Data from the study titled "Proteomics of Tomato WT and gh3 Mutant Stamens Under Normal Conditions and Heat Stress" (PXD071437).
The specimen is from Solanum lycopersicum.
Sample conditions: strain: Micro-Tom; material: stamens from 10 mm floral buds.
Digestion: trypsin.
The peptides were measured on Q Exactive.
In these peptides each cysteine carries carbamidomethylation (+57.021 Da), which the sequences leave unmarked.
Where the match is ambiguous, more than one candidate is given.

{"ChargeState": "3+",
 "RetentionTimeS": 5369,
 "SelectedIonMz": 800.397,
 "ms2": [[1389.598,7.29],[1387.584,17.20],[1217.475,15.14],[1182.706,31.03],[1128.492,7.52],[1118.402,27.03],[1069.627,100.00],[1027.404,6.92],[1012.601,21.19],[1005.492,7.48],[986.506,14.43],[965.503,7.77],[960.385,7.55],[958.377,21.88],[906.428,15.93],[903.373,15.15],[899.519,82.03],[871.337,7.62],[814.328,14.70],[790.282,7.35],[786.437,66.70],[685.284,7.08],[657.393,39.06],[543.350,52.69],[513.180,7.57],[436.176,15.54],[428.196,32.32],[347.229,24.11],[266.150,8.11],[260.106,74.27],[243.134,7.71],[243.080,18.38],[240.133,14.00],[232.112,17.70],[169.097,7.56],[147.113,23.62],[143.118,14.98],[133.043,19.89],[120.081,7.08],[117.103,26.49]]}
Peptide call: VCPAPCEGSCVLGIIENPVSIK, 99%
Modifications: only the fixed ones
Elemental formula: C102H171N27O33S3
Protein match: glutamate synthase (NADH) (LOC101254281, A0A3Q7FKX4)
Organism: Solanum lycopersicum
Measured neutral mass: 2398.169 Da
Explained peaks:
y10	1069.627
y8	899.519
b2	260.106
y7	786.437
y5	543.350
y6	657.393
b4	428.196
y11	1182.706
b10	1118.402
y3	347.229
y1	147.113
b9	958.377
y9	1012.601
immonium C(cam)	133.043
a2	232.112
b13	1387.584
b11	1217.475
b7	814.328
y18²⁺	986.506
PAP internal	266.150
IE internal	243.134
b8	871.337
PA internal	169.097
b6	685.284